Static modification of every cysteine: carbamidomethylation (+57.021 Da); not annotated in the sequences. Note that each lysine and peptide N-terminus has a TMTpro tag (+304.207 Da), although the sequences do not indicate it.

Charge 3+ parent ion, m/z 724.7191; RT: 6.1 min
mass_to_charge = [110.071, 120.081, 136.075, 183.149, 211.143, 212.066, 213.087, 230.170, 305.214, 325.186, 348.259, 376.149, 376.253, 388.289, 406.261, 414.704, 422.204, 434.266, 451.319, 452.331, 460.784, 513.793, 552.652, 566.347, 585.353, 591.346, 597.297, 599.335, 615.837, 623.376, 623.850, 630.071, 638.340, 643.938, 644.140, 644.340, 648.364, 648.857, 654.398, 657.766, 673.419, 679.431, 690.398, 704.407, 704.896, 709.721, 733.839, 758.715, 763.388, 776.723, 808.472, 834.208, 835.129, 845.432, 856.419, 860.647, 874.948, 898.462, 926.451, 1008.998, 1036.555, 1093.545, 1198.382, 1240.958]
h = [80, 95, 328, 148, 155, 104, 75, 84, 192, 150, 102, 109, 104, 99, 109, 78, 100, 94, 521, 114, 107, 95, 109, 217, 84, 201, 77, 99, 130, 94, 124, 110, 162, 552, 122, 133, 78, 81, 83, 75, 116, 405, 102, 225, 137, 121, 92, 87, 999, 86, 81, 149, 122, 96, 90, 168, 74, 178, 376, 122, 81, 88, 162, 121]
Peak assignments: 136.075 (Y immonium), 305.214 (whole tag), 325.186 (internal PLN), 376.149 (internal DYP), 406.261 (b1), 451.319 (y1), 566.347 (y2), 591.346 (b3), 623.850 (y8^2), 648.364 (b4), 679.431 (y3), 763.388 (b5), 808.472 (y4), 874.948 (y13-18^2), 898.462 (a6), 926.451 (b6), 1036.555 (y6)
Suggested sequence: TGQGDYPLNNELDK
Estimated probability: 0.99
Monoisotopic mass: 2171.1356 Da | Precursor mass error: -0.0 ppm | Share of listed intensity explained: 43% | Backbone bonds with an ion: 10 of 13 | Protein: E3 UFM1-protein ligase 1 (UFL1, O94874) | Residues: 746-759 | Measured neutral mass: 2171.135 Da | Order not shown by the fragments: G2-Q3, P7-L8

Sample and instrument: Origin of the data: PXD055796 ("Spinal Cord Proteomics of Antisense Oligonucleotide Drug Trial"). Taxon: Homo sapiens. Proteins were digested with trypsin. Tandem mass spectra were obtained on Orbitrap Astral by means of HCD fragmentation.